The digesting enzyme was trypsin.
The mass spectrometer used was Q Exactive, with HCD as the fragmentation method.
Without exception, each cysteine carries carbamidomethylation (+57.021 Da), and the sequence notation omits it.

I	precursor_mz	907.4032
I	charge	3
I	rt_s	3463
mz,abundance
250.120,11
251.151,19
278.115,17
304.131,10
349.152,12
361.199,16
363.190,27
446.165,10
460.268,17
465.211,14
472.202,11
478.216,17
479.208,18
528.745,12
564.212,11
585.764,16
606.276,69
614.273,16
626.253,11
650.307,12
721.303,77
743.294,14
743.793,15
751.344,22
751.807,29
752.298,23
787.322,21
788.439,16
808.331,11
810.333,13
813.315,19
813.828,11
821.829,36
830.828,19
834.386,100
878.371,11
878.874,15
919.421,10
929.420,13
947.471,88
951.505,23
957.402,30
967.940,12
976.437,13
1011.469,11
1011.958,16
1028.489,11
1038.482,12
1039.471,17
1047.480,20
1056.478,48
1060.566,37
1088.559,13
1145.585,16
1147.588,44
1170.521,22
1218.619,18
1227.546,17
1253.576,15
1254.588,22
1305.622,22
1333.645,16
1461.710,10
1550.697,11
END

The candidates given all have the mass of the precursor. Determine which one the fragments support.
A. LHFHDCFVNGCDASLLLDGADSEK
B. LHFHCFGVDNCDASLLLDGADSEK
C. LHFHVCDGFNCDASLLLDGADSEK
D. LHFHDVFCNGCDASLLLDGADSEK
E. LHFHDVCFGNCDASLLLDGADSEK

A

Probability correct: 99%
Identified fragments: b2 at 251.151; y3 at 363.190; y4 at 478.216; b7^2+ at 479.208; b8^2+ at 528.745; b9^2+ at 585.764; y6 at 606.276; b10^2+ at 614.273; b5 at 650.307; y7 at 721.303; b12-NH3^2+ at 743.294; b12-NH3^2+ 13C at 743.793; b12^2+ at 751.807; b13^2+ at 787.322; b6 at 810.333; b14-H2O^2+ at 821.829; b14^2+ at 830.828; y8 at 834.386; b15-H2O^2+ at 878.371; b15-NH3^2+ at 878.874; y9 at 947.471; b7 at 957.402; b8 at 1056.478; y10 at 1060.566; y11 at 1147.588; b9 at 1170.521; y12 at 1218.619; b10 at 1227.546; y13 at 1333.645; y15 at 1550.697